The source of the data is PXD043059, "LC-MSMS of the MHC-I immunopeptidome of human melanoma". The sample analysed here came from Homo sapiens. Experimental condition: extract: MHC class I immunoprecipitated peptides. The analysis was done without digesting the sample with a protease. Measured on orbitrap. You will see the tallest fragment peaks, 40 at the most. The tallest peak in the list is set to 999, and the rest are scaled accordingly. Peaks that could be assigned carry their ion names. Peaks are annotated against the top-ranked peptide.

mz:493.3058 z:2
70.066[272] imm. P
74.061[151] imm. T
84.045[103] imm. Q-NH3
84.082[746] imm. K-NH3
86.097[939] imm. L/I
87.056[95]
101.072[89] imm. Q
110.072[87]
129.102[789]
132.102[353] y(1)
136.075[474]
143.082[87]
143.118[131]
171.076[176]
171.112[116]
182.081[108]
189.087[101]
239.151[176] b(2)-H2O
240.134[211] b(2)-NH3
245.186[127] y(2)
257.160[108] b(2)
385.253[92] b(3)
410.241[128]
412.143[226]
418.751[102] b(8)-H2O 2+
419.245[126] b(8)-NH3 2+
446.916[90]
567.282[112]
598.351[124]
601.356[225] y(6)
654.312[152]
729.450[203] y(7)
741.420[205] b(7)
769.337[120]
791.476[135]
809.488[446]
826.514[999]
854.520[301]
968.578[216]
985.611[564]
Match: KQKPTTGLL, probability 99%
Molecular formula: C44H80N12O13
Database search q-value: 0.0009
Observed mass: 984.597 Da